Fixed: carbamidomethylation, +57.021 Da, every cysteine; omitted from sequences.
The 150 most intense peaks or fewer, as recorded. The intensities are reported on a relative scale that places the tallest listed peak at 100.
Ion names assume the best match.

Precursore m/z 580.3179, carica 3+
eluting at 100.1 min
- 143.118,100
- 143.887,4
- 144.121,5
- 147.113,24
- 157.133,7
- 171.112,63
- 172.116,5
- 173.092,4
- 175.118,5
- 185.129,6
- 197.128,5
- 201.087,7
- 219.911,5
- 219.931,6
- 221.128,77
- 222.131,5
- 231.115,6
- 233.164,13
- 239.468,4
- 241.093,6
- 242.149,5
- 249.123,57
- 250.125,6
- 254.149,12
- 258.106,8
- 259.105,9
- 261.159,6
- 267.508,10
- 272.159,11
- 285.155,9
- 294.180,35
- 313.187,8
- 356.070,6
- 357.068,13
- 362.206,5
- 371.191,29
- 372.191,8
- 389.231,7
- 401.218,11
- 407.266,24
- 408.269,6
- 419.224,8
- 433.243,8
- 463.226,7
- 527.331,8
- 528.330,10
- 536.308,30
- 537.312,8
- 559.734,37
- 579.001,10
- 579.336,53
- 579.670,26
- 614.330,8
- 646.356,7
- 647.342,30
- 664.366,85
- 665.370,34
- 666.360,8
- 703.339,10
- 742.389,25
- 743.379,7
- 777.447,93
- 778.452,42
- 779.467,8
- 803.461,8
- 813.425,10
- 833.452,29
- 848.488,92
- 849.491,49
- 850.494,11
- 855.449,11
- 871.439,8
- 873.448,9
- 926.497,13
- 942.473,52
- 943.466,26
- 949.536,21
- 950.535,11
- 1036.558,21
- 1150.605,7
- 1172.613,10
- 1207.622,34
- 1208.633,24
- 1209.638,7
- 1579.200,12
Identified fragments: a_2+ 143.118, a_2+ M+1 144.121, y_1+ 147.113, int. AI-CO 157.133, b_2+ 171.112, b_2+ M+1 172.116, int. TA 173.092, int. AI 185.129, int. TF-CO 221.128, int. TF-CO M+1 222.131, int. FI-CO 233.164, int. GNS-H2O 241.093, int. IQ 242.149, int. TF 249.123, int. TF M+1 250.125, b_3-H2O+ 254.149, int. QE 258.106, int. GNS 259.105, int. FI 261.159, b_3+ 272.159, int. IGN 285.155, y_2+ 294.180, int. AIQ 313.187, int. TFI 362.206, int. IQE 371.191, int. IQE M+1 372.191, y_6++ 389.231, b_4-H2O+ 401.218, y_3+ 407.266, y_3+ M+1 408.269, b_4+ 419.224, y_4+ 536.308, y_4+ M+1 537.312, y_5-H2O+ 646.356, y_5-NH3+ 647.342, y_5+ 664.366, y_5+ M+1 665.370, y_6+ 777.447, y_6+ M+1 778.452, y_7+ 848.488, y_7+ M+1 849.491, y_7+ M+2 850.494, b_9-H2O+ 873.448, y_8+ 949.536, y_8+ M+1 950.535, y_9+ 1036.558, y_10+ 1150.605, y_11+ 1207.622, y_11+ M+1 1208.633, y_11+ M+2 1209.638
ID: AVTFIGNSTAIQELFK [99%]
Molecular formula: C80H127N19O24; Theoretical neutral mass: 1737.9301 Da; Bond coverage: 14 of 15; Source protein: Tubulin beta chain (TUBB, P07437); Location: 364-379; Organism: Homo sapiens; Order not fixed by the main ion series: A1-V2

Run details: The biological material was derived from Homo sapiens. Recorded for this sample: strain: NB4; material: cells; medium: RPMI-1640; method: label-free nanoLC-MS/MS, Q Exactive, Top10 HCD. For these spectra the fragmentation method was HCD.